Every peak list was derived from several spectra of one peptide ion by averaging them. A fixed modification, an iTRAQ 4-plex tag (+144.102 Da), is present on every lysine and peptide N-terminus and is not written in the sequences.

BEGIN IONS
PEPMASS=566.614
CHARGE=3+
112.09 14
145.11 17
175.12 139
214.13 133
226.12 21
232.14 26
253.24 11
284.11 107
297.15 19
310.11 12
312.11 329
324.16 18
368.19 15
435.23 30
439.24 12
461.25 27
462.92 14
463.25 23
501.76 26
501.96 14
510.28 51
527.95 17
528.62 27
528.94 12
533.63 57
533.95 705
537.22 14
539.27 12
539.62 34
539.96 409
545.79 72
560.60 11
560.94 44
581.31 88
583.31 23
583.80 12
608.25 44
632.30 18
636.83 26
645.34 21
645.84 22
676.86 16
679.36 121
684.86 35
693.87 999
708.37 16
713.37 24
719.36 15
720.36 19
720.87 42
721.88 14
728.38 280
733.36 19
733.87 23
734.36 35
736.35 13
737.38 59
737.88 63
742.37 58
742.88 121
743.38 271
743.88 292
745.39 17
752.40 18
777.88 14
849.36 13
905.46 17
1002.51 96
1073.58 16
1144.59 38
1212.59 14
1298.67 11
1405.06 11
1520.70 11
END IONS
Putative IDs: {"S(+79.97)PQAAPSRPFPYR": "very strong"}
Mods: phosphorylation on S1; Matched intensity: 58%; Cleavages seen: 8 of 12
Ions assigned: 112.09 [imm R-NH3], 175.12 [y1], 226.12 [internal-PQ], 284.11 [a1], 297.15 [internal-PQA], 312.11 [b1], 368.19 [internal-PQAA], 435.23 [y3], 439.24 [b3-H3PO4], 461.25 [b8-H3PO4(2+)], 462.92 [y12(3+)], 463.25 [y12(3+)+i], 501.76 [y8-NH3(2+)], 510.28 [y8(2+)], 533.95 [precursor-H3PO4(3+)], 537.22 [b3], 545.79 [y9(2+)], 560.94 [precursor-NH3(3+)], 581.31 [y10(2+)], 583.31 [b10-H3PO4(2+)], 608.25 [b4], 632.30 [b10(2+)], 636.83 [y11-NH3(2+)], 645.34 [y11(2+)], 645.84 [y11(2+)+i], 679.36 [y5], 684.86 [y12-H2O(2+)], 693.87 [y12(2+)], 713.37 [b12-H3PO4(2+)], 905.46 [y7-NH3], 1002.51 [y8-NH3], 1144.59 [y10-NH3]

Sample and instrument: The biological source of the sample is Mus musculus. The fragments were produced by HCD.